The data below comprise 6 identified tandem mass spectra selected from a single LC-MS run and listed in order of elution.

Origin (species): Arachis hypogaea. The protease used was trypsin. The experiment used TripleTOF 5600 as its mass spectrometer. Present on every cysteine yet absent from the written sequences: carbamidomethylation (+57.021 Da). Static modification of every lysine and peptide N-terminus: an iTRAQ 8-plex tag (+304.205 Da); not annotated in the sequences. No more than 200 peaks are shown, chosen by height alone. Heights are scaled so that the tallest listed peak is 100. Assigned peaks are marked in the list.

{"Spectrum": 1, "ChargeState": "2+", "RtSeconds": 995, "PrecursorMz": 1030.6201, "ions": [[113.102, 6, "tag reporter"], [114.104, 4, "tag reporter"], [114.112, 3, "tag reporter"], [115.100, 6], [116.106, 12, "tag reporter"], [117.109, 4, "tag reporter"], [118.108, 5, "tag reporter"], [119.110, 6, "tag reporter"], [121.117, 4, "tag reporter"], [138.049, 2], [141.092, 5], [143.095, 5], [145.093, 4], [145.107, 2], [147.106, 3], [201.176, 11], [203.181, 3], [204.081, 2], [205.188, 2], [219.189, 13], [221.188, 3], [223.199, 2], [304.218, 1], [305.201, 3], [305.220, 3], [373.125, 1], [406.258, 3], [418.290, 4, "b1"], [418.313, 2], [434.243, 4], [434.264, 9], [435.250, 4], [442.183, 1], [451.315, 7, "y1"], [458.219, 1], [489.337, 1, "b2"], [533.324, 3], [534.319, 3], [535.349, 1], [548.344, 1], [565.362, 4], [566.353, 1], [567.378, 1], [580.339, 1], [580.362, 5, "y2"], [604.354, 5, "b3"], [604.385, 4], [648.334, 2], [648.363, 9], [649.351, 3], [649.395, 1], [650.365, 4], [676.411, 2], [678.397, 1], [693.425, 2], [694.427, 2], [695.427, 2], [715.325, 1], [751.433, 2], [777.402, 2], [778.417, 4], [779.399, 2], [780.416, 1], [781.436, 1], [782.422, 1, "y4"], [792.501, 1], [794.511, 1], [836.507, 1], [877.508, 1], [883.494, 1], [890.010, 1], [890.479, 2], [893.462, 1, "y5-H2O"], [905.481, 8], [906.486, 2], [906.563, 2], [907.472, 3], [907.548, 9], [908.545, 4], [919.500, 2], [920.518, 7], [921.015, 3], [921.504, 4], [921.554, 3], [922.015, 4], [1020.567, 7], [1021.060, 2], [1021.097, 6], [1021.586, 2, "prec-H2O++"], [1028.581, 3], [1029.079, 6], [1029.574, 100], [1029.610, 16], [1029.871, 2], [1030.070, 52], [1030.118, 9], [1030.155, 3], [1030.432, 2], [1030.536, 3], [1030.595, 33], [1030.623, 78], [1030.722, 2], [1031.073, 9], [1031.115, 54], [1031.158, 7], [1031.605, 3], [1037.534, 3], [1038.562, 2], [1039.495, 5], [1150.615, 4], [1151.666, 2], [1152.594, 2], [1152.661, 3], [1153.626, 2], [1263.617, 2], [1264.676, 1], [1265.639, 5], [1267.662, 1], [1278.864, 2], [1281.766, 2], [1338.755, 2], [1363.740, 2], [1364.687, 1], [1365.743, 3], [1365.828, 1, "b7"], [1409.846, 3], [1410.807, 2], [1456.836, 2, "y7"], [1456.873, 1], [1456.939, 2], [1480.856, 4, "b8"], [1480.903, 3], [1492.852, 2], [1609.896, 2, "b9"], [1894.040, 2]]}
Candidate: LADKLESDEK (90%)
Modified residues: only the fixed ones
Cleavages seen: 7 of 9

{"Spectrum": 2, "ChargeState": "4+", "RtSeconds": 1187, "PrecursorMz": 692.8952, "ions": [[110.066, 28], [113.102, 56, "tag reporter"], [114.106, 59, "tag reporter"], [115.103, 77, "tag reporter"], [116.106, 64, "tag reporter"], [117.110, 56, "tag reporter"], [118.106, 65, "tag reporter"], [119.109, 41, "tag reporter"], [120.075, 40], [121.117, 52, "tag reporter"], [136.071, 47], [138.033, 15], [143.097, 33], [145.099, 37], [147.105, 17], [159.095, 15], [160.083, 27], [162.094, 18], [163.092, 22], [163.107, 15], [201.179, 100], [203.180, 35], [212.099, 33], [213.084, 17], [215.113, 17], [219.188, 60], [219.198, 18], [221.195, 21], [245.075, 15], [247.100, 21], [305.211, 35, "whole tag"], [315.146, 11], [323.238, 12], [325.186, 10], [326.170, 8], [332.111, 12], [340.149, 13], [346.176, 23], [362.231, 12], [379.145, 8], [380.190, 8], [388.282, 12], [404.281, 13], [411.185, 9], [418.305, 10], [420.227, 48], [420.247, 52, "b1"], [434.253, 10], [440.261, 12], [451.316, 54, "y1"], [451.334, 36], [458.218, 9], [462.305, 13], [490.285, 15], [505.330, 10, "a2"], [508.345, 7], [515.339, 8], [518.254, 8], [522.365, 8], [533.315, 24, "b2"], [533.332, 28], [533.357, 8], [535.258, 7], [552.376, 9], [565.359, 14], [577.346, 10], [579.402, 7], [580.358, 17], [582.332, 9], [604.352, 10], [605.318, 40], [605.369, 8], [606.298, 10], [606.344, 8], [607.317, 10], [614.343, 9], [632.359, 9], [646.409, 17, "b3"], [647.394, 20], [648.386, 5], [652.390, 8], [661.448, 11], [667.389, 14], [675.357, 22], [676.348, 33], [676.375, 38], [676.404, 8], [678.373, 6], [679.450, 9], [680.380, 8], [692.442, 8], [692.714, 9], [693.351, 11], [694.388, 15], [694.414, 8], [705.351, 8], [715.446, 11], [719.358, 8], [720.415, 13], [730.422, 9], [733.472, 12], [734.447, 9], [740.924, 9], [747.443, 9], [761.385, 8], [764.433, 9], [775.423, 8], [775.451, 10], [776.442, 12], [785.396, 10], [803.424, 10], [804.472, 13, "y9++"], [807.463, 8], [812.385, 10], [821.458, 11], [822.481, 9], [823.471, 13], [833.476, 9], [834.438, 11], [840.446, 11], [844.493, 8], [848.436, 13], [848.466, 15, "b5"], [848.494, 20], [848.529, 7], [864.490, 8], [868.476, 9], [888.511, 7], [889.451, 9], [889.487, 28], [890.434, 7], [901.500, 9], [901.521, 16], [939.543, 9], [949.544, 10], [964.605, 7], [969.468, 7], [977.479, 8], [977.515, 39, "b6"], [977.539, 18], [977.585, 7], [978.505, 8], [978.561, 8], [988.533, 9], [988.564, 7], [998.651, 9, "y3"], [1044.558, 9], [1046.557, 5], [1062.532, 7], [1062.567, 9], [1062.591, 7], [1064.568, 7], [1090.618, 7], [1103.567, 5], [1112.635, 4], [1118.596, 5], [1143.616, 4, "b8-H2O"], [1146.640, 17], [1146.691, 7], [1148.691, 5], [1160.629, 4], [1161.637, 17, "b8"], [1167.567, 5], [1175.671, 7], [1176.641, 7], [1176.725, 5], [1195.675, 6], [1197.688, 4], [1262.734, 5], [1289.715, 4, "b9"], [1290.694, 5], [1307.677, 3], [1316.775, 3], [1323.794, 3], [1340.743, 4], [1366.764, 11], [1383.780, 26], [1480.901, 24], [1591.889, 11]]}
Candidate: DILSDELAQPNGNVDKK (90%)
Modified residues: only the fixed ones
Cleavages seen: 9 of 16

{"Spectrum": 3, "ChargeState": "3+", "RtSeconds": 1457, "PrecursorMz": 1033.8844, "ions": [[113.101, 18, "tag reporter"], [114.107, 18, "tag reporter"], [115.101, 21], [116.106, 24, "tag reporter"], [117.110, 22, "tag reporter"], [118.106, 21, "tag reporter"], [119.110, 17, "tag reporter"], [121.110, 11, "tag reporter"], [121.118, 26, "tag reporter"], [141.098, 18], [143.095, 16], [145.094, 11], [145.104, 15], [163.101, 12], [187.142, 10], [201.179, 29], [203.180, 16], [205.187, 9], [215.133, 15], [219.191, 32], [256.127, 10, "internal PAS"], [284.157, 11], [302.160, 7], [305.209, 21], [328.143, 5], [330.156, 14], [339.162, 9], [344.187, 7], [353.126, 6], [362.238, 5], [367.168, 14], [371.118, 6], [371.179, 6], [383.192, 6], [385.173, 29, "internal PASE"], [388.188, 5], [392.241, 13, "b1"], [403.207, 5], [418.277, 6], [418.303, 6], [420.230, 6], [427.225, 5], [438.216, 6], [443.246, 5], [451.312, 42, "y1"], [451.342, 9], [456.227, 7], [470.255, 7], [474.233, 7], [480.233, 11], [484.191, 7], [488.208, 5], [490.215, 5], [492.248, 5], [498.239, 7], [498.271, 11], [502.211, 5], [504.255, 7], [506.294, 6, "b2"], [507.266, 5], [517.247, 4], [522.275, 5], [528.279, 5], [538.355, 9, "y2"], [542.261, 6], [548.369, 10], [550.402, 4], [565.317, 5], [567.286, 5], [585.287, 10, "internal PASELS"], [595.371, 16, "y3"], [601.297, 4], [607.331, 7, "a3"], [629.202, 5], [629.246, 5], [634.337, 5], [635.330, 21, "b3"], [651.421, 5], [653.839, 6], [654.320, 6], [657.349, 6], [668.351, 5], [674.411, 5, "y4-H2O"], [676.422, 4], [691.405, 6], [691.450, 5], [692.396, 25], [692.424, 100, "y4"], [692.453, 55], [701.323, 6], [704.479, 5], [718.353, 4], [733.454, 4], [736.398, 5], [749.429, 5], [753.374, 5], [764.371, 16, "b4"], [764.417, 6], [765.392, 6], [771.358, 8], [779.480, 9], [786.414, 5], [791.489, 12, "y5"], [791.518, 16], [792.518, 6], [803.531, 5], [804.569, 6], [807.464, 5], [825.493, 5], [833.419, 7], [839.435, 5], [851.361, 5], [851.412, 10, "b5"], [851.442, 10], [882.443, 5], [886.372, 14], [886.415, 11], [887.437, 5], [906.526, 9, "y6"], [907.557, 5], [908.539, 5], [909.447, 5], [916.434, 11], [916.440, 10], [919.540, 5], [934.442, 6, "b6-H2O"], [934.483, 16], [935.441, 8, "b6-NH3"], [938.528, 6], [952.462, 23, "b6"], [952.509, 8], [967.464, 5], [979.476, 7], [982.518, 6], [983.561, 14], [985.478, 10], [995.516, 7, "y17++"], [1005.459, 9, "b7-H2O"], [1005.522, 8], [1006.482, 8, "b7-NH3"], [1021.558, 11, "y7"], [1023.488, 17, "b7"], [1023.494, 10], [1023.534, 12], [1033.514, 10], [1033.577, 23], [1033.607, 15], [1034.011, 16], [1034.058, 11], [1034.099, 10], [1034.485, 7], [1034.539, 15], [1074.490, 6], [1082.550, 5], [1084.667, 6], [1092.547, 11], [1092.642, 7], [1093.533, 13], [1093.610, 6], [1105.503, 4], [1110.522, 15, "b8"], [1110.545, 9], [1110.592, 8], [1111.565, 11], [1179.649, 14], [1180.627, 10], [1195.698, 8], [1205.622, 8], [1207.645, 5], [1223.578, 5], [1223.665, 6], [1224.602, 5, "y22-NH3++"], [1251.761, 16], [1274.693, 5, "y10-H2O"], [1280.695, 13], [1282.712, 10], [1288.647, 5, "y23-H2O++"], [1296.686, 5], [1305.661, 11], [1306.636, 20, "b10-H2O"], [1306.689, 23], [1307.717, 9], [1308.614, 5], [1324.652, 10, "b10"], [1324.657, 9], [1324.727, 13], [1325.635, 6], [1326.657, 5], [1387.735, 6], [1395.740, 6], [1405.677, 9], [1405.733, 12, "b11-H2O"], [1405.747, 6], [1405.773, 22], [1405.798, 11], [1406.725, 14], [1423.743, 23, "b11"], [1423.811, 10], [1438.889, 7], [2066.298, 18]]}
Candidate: SNEESTASLTVPASELSADDVPGSK (99%)
Modified residues: only the fixed ones
Cleavages seen: 17 of 24

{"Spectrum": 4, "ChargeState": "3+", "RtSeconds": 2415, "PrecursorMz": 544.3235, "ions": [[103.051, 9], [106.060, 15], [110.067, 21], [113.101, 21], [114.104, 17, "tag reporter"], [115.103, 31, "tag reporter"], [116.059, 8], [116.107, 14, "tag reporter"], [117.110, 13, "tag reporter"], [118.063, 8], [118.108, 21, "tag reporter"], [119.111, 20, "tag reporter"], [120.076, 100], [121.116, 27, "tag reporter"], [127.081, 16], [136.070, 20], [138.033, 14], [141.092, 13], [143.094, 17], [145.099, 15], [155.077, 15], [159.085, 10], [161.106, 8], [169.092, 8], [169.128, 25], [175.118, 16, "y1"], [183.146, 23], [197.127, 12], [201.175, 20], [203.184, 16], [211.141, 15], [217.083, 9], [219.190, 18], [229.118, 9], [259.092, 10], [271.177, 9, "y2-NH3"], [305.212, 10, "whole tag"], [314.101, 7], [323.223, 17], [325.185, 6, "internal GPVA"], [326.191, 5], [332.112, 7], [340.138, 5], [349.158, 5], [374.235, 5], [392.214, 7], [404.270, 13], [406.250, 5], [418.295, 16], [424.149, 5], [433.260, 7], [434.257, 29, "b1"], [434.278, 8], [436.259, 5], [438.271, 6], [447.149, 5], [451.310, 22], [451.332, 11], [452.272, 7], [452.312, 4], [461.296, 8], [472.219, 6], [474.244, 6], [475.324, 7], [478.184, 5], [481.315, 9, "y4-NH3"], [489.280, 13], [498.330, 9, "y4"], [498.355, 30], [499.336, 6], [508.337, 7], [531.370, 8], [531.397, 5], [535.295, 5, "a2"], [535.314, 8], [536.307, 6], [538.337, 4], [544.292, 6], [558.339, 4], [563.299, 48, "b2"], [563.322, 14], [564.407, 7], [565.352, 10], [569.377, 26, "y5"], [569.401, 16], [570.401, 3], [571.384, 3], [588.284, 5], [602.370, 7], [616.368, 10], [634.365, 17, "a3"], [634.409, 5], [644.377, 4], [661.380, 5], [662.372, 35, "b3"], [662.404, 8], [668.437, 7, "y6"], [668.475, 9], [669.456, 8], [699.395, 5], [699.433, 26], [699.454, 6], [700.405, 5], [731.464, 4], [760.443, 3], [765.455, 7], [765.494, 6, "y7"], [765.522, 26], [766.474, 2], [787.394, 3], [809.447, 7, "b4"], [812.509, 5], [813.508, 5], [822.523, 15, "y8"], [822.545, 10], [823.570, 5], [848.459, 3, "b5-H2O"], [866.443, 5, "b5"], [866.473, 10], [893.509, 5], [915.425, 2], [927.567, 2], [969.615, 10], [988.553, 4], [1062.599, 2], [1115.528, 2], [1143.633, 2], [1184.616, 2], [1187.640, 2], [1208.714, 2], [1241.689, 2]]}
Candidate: EEVFGPVAPLLR (99%)
Modified residues: only the fixed ones
Cleavages seen: 9 of 11

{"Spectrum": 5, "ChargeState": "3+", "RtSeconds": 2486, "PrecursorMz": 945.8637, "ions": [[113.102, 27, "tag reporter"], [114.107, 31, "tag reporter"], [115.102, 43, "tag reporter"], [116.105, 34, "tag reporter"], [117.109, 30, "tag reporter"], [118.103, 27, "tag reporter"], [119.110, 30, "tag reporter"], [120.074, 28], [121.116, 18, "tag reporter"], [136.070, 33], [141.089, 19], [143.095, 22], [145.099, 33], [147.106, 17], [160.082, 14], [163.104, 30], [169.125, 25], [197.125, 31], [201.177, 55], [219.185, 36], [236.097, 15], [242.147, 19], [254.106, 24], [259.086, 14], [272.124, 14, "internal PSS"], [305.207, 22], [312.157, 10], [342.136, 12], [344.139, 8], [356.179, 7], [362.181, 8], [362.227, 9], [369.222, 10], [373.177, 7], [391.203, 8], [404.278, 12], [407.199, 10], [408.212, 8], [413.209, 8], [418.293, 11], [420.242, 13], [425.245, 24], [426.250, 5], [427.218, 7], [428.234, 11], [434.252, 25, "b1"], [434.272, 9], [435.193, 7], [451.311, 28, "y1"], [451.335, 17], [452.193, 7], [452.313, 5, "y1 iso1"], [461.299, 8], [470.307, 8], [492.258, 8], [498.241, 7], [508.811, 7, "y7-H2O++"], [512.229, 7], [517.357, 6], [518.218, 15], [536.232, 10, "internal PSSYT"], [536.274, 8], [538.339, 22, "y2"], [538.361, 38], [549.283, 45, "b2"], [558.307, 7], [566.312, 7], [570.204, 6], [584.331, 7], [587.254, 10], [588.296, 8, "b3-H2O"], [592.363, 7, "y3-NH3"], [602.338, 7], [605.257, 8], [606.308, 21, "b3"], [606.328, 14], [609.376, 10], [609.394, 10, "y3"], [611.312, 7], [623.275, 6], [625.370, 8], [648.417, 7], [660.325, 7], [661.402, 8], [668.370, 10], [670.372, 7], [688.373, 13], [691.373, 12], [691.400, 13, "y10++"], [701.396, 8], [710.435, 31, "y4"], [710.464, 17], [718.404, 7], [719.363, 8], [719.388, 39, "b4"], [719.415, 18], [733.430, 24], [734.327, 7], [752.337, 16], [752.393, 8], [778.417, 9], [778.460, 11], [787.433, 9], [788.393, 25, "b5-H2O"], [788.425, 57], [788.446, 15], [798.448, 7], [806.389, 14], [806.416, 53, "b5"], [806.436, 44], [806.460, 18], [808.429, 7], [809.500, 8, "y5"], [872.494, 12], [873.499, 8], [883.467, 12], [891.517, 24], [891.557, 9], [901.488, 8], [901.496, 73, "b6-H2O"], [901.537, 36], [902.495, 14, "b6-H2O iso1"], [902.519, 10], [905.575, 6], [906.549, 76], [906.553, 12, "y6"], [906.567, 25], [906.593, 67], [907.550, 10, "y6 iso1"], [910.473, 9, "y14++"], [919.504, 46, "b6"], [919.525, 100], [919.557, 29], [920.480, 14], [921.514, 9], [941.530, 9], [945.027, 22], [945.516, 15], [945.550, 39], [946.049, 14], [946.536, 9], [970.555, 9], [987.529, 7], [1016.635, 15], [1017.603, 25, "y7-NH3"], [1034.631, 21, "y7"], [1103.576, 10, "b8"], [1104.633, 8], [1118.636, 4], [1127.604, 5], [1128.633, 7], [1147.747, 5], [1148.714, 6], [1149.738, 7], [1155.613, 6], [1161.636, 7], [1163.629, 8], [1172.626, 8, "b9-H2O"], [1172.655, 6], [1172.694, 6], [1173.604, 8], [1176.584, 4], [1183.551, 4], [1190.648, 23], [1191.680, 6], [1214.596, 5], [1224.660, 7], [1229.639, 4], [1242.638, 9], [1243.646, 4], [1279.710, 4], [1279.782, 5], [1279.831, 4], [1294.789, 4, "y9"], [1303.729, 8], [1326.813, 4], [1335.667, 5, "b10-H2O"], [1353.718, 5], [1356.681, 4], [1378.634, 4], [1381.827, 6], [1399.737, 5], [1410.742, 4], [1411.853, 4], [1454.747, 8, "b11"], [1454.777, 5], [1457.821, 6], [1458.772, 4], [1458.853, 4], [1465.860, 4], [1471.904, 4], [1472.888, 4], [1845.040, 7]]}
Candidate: EDGISIPSSYTSFLQPVTASK (99%)
Modified residues: only the fixed ones
Cleavages seen: 17 of 20

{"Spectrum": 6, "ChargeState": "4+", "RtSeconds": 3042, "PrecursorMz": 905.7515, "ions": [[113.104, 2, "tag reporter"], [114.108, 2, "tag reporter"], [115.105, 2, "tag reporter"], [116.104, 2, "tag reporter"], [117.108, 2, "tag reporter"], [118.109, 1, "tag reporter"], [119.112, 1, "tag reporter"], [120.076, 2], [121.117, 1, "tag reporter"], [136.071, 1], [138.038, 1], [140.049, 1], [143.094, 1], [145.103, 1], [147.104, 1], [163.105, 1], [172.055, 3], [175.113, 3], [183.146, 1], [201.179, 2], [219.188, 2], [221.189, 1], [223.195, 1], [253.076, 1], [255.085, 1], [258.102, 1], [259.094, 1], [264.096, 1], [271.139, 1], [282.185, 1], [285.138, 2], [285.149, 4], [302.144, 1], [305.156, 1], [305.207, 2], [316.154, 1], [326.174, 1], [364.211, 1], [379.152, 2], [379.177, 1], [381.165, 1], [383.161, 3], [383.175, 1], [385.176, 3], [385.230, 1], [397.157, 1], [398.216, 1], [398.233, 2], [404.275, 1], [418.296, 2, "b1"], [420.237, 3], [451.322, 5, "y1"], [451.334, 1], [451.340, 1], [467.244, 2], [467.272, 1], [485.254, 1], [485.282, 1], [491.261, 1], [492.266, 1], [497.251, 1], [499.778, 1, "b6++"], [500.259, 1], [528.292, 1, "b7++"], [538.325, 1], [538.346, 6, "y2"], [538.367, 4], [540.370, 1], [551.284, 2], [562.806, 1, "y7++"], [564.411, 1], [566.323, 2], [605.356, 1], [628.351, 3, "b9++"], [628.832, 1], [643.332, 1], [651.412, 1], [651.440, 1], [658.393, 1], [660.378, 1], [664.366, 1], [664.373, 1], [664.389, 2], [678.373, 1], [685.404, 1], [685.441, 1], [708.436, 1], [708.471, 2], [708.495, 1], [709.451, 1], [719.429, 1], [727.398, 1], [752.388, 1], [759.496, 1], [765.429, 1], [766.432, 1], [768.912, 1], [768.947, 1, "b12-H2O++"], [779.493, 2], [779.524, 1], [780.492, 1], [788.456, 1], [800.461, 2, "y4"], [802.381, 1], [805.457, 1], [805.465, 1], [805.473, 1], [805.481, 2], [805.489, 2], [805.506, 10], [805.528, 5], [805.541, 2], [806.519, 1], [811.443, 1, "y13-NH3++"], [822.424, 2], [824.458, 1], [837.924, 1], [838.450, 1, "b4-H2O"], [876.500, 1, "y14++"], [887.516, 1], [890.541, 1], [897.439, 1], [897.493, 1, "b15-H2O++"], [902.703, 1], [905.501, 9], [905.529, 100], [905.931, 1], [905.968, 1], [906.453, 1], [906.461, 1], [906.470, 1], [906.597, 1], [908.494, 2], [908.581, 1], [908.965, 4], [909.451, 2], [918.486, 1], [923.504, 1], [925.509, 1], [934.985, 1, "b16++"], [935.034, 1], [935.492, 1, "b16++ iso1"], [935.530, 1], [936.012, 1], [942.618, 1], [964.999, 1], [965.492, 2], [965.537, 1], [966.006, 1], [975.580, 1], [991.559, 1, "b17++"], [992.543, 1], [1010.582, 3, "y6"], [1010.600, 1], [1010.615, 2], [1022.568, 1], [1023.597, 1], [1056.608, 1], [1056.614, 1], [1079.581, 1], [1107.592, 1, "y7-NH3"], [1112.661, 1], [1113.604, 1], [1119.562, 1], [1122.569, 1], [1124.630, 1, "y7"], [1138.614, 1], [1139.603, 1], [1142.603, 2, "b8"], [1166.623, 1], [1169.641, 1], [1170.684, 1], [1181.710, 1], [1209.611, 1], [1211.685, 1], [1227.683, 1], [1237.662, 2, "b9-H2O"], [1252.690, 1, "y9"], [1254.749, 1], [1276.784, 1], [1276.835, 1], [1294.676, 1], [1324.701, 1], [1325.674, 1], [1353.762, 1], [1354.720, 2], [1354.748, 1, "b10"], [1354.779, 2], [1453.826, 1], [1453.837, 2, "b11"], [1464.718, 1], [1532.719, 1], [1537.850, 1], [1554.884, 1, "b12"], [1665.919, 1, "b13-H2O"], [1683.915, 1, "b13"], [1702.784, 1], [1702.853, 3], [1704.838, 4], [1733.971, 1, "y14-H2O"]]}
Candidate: IWDHAAGSIVVTEAGGIVTDAAGNPLDFSK (90%)
Modified residues: only the fixed ones
Cleavages seen: 17 of 29